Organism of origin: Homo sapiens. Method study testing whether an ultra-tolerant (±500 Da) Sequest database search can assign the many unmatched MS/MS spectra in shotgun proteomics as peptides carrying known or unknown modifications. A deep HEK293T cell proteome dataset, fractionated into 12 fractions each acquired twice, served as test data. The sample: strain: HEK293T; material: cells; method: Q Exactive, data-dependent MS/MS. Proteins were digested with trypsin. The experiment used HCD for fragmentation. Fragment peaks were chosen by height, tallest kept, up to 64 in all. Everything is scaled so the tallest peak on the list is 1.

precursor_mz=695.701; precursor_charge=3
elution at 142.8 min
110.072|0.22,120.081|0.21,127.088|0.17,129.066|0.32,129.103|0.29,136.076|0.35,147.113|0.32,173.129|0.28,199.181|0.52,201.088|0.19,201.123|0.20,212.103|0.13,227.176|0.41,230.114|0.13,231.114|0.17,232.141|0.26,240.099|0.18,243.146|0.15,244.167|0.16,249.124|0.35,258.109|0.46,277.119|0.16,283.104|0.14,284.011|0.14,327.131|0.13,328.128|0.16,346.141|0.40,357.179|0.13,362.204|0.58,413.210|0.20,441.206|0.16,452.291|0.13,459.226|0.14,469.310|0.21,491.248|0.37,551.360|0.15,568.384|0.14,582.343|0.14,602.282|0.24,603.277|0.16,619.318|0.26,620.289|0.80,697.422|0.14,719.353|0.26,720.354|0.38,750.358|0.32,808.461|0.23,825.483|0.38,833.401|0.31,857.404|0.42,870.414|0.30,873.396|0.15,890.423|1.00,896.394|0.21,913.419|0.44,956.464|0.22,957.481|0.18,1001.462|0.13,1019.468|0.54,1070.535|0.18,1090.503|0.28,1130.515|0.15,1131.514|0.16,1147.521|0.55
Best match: [Carbamyl]-LLAKVEQLGAEGNVEESQK
Probability: 0.80
Runners-up: LLAK[Carbamyl]VEQLGAEGNVEESQK, probability 0.15
The fragments leave the site open.
Protein match: Putative RNA-binding protein Luc7-like 2 (LUC7L2, Q9Y383); Location: 136-154; Organism: Homo sapiens; Precursor neutral mass: 2084.081 Da
Interpreted peaks (first sequence): internal GA = 129.066; a1 = 129.103; y1 = 147.113; internal AE = 201.088; internal EQ-CO = 230.114; internal EQ-H2O = 240.099; internal EQ = 258.109; internal VEQ = 357.179; y3 = 362.204; b4-NH3 = 452.291; b4 = 469.310; y4 = 491.248; b5-NH3 = 551.360; b5 = 568.384; y5-H2O = 602.282; y5 = 620.289; b6 = 697.422; y6 = 719.353; y14-H2O++ = 750.358; b7-NH3 = 808.461; b7 = 825.483; y7 = 833.401; y8-NH3 = 873.396; y8 = 890.423; y9-H2O = 1001.462; y9 = 1019.468; y10 = 1090.503; y11 = 1147.521